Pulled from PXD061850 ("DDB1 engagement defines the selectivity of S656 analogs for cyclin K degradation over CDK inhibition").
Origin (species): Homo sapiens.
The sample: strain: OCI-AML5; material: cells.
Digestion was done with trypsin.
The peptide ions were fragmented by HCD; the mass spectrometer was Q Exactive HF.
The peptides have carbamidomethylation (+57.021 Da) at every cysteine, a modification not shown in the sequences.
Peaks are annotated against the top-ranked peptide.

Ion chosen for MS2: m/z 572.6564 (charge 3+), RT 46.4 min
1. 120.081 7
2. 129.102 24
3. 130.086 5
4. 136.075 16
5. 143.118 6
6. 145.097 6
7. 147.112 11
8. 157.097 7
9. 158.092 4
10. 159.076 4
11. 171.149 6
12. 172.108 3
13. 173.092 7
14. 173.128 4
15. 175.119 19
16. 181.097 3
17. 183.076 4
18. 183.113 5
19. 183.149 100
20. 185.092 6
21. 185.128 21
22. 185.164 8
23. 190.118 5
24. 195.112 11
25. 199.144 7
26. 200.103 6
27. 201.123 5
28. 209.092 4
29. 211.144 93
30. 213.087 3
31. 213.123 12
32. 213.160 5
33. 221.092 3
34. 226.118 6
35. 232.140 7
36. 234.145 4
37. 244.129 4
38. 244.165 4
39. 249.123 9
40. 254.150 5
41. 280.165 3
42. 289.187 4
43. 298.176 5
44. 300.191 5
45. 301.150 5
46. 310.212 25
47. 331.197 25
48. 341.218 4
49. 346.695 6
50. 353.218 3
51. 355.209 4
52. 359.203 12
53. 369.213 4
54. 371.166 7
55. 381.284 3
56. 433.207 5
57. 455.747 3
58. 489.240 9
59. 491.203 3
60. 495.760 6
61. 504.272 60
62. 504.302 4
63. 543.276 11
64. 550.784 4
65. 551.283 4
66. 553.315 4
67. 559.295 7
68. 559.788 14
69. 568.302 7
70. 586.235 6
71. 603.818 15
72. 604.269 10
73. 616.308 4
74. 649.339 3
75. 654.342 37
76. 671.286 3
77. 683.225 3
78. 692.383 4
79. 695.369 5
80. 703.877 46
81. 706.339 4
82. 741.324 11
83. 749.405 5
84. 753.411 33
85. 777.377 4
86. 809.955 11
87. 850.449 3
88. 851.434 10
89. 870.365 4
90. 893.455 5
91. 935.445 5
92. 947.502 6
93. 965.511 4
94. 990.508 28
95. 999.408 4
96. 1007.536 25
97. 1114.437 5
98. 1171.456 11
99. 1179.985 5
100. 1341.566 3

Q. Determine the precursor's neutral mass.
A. 1714.947 Da, where the mass equals 3 times (m/z − 1.00728).

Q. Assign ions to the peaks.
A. TA-CO internal at 145.097 | PS-CO internal at 157.097 | y1-NH3 at 158.092 | VV-CO internal at 171.149 | AQ-CO internal at 172.108 | TA internal at 173.092 | VT-CO internal at 173.128 | y1 at 175.119 | VT-H2O internal at 183.113 | a2 at 183.149 | PS internal at 185.092 | LV-CO internal at 185.164 | PP internal at 195.112 | VV internal at 199.144 | AQ internal at 200.103 | VT internal at 201.123 | b2 at 211.144 | LV internal at 213.160 | QP internal at 226.118 | VVT internal at 300.191 | TAQ internal at 301.150 | b3 at 310.212 | y6-NH3 2+ at 346.695 | y6 2+ at 355.209 | y3 at 359.203 | y9 2+ at 455.747 | y10-NH3 2+ at 495.760 | y10 2+ at 504.272 | y11-H2O 2+ at 559.295 | y11-NH3 2+ at 559.788 | y11 2+ at 568.302 | y12 2+ at 603.818 | y13 2+ at 654.342 | y6-NH3 at 692.383 | y14-NH3 2+ at 695.369 | y14 2+ at 703.877 | y7-NH3 at 749.405 | y15 2+ at 753.411 | y16 2+ at 809.955 | y9-NH3 at 893.455

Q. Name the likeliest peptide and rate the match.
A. PLVVTAQPGSGPPRPSR (prob. 0.99)

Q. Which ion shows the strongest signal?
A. m/z 183.149: a2, the first 2 residues (PL), charge 1+, minus CO.

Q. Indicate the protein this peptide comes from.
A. Monocarboxylate transporter 4 (SLC16A3, O15427), residues 199 to 215.